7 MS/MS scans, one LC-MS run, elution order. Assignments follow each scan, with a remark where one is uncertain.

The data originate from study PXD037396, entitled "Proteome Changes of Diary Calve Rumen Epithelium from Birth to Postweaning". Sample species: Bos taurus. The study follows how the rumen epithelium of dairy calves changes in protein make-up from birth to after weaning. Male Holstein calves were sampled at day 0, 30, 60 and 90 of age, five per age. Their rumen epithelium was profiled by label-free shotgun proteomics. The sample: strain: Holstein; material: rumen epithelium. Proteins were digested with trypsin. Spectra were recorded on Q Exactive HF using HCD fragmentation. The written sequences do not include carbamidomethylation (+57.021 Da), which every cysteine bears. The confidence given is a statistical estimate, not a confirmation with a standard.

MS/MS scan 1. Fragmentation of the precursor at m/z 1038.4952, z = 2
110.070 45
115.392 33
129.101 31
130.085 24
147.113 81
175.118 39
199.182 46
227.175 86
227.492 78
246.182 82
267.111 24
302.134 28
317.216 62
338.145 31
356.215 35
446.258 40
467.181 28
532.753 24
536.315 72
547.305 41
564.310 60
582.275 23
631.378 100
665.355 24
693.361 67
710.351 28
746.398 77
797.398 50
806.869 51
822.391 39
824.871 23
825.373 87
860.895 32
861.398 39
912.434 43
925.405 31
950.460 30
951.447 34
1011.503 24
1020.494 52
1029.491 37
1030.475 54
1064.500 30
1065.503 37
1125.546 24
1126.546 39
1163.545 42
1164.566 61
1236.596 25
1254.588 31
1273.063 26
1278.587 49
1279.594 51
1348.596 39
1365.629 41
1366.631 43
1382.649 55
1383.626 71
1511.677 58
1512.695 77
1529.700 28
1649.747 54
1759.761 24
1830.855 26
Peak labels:
| m/z | ion |
|---|---|
| 147.113 | y1 +K |
| 246.182 | y2 +V |
| 317.216 | y3 +A |
| 446.258 | y4 +E |
| 547.305 | y5 +T |
| 797.398 | y7 +SY |
| 912.434 | y8 +D |
| 1011.503 | y9 +V |
| 1126.546 | y10 +N(+0.98) |
| 1254.588 | y11 +Q |
| 1383.626 | y12 +E |
| 1512.695 | y13 +E |
| 1649.747 | y14 +H |
| 825.373 | y14++ |
| 860.895 | y15++ +A |
| 925.405 | y16++ +E |
| 227.175 | b2 +LL |
| 356.215 | b3 +E |
| 564.310 | b5 +AH |
| 693.361 | b6 +E |
| 822.391 | b7 +E |
| 950.460 | b8 +Q |
| 1065.503 | b9 +N(+0.98) |
| 1164.566 | b10 +V |
| 1279.594 | b11 +D |
| 1366.631 | b12 +S |
| 1529.700 | b13 +Y |
| 1759.761 | b15 +TE |
| 130.085 | y1-NH3 |
| 1236.596 | y11-H2O |
| 1365.629 | y12-H2O |
| 1348.596 | b12-H2O |
| 1511.677 | b13-H2O |
| 806.869 | b14-H2O++ |
| 199.182 | a2 |
| 1029.491 | prec-H2O++ |
| 267.111 | internal HE |
| 302.134 | internal VDS |
| 338.145 | internal EAH |
| 467.181 | internal DSYT |
| 110.070 | imm. H |
| 861.398 | y15++ isotope |
Best match: LLEAHEEQN(+0.98)VDSYTEAVK
Posterior probability: 60%
Other contenders: LLEAHEEQ(+0.98)NVDSYTEAVK, 35%

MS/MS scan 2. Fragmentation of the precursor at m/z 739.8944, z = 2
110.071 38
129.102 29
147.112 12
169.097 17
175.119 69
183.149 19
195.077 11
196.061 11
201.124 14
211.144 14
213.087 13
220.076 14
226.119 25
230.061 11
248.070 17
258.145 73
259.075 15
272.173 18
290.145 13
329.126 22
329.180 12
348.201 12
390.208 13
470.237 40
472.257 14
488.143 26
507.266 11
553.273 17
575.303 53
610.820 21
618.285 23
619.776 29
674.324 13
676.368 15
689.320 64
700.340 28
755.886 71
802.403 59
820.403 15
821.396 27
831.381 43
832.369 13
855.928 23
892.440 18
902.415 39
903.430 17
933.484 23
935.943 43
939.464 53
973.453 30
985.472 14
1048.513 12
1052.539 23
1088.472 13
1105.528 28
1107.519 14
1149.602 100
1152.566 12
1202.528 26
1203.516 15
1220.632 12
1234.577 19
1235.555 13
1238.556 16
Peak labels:
| m/z | ion |
|---|---|
| 175.119 | y1 +R |
| 290.145 | y2 +D |
| 618.285 | y5 +AQE |
| 689.320 | y6 +A |
| 802.403 | y7 +L |
| 939.464 | y8 +H |
| 470.237 | y8++ |
| 1052.539 | y9 +L |
| 1149.602 | y10 +P |
| 575.303 | y10++ |
| 1220.632 | y11 +A |
| 610.820 | y11++ |
| 258.145 | b3 +SGL |
| 329.180 | b4 +A |
| 676.368 | b7 +PLH |
| 169.097 | internal AP |
| 183.149 | internal PL-CO |
| 211.144 | internal PL |
| 348.201 | internal PLH |
| 110.071 | imm. H |
Best match: SGLAPLHLAAQEDR isolated at M+1
Posterior probability: 99%

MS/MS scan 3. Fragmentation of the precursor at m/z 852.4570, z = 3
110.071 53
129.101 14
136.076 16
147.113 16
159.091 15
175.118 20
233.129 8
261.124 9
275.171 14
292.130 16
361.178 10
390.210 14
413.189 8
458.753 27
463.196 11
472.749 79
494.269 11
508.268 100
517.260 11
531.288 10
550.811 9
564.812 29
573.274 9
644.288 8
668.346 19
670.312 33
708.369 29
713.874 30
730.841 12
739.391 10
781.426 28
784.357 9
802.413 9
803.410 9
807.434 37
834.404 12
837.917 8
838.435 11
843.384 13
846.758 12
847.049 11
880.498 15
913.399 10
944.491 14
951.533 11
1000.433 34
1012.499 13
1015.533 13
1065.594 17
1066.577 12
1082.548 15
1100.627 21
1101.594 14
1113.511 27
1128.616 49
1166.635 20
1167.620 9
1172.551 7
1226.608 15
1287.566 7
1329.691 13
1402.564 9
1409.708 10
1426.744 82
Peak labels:
| m/z | ion |
|---|---|
| 175.118 | y1 +R |
| 531.288 | y4 +EVQ |
| 668.346 | y5 +H |
| 781.426 | y6 +L |
| 880.498 | y7 +V |
| 951.533 | y8 +A |
| 1166.635 | y10 +TN |
| 1329.691 | y11 +Y |
| 1426.744 | y12 +P |
| 713.874 | y12++ |
| 708.369 | b6 |
| 807.434 | b7 +V |
| 944.491 | b8 +H |
| 472.749 | b8++ |
| 1015.533 | b9 +A |
| 508.268 | b9++ |
| 1128.616 | b10 +L |
| 564.812 | b10++ |
| 802.413 | b14++ |
| 1409.708 | y12-NH3 |
| 233.129 | internal PY-CO |
| 261.124 | internal PY |
| 110.071 | imm. H |
| 136.076 | imm. Y |
Best match: LPRPEDVHALPYTNAVLHEVQR isolated at M+1
Posterior probability: 99%

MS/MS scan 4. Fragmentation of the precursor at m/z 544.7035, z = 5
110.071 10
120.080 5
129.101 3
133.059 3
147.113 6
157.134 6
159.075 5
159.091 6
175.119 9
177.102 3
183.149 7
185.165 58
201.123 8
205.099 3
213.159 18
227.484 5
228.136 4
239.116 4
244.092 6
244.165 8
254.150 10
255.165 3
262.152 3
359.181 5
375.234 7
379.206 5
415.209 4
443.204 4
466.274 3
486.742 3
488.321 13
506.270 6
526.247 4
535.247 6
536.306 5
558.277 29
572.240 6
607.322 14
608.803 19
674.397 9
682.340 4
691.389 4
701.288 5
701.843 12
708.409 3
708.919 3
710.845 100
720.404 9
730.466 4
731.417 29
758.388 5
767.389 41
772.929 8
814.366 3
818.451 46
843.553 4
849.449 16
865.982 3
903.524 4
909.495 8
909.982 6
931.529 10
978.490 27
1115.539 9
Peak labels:
| m/z | ion |
|---|---|
| 147.113 | y1 +K |
| 708.409 | y12++ |
| 772.929 | y13++ +E |
| 865.982 | y14++ +W |
| 909.495 | y15++ +S |
| 379.206 | b3 +LQH |
| 691.389 | b6 +LQA |
| 129.101 | y1-H2O |
| 110.071 | imm. H |
| 159.091 | imm. W |
Best match: LQHLQAPLSWELVRPHIYGYAVK isolated at M+1
Posterior probability: 85%

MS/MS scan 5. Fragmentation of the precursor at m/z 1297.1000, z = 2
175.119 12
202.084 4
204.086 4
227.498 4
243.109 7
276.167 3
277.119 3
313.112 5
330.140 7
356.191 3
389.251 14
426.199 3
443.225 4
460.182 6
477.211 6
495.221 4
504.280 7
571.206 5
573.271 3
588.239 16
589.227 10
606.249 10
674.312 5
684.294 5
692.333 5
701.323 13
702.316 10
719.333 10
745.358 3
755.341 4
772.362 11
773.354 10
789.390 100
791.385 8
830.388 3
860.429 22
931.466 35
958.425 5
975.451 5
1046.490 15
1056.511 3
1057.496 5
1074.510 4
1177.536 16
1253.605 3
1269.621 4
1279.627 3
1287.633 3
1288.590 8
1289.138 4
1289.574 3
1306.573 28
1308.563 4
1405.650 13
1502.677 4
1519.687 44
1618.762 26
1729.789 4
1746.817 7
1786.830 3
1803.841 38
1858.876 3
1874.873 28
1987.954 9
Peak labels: nothing assigned
Best match: none found

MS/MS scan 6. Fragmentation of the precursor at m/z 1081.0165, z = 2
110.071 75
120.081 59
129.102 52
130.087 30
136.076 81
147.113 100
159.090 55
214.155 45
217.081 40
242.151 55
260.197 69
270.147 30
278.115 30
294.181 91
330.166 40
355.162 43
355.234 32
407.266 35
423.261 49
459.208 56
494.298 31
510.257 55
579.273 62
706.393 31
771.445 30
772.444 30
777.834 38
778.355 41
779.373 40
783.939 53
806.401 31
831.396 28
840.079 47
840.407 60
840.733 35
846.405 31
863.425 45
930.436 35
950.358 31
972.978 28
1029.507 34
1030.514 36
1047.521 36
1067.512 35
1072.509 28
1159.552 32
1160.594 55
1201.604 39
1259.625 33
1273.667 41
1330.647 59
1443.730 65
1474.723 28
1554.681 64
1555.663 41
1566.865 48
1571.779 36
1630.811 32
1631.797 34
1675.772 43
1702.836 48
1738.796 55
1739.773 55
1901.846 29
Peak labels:
| m/z | ion |
|---|---|
| 147.113 | y1 +K |
| 260.197 | y2 +L |
| 423.261 | y3 +Y |
| 494.298 | y4 +A |
| 1201.604 | y10 |
| 1330.647 | y11 +E |
| 1443.730 | y12 +I |
| 1571.779 | y13 +Q |
| 1702.836 | y14 +M |
| 972.978 | y16++ +LE |
| 1030.514 | y17++ +D |
| 217.081 | b2 +TD |
| 330.166 | b3 +L |
| 459.208 | b4 +E |
| 831.396 | b7 +MQI |
| 1554.681 | b13 |
| 1738.796 | b15 +LA |
| 1901.846 | b16 +Y |
| 129.102 | y1-H2O |
| 130.087 | y1-NH3 |
| 1072.509 | prec-NH3++ |
| 136.076 | imm. Y |
Best match: TDLEMQIESLNEELAYLK with a sodium ion in place of a proton (+21.982 Da) (unlocalised)
Posterior probability: 90%

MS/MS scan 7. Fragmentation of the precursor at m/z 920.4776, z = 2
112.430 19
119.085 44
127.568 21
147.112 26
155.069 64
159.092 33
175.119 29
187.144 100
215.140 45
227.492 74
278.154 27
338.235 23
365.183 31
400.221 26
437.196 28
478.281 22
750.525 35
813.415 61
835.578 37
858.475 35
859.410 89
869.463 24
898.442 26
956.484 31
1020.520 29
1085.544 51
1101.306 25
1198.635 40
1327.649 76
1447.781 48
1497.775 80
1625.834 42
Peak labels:
| m/z | ion |
|---|---|
| 147.112 | y1 +K |
| 278.154 | y2 +M |
| 365.183 | y3 +S |
| 1085.544 | y9 |
| 1198.635 | y10 +I |
| 1327.649 | y11 +E |
| 1497.775 | y13 +GL |
| 1625.834 | y14 +Q |
| 813.415 | y14++ |
| 215.140 | b2 +TL |
| 400.221 | b4 +QG |
| 187.144 | a2 |
Best match: TLQGLEIELQSQLSMK with a sodium ion in place of a proton (+21.982 Da); the site is not settled
Posterior probability: 45%
Other contenders: TIQGLEIELQSQLSMK with a sodium ion in place of a proton (+21.982 Da); the site is not settled, 45%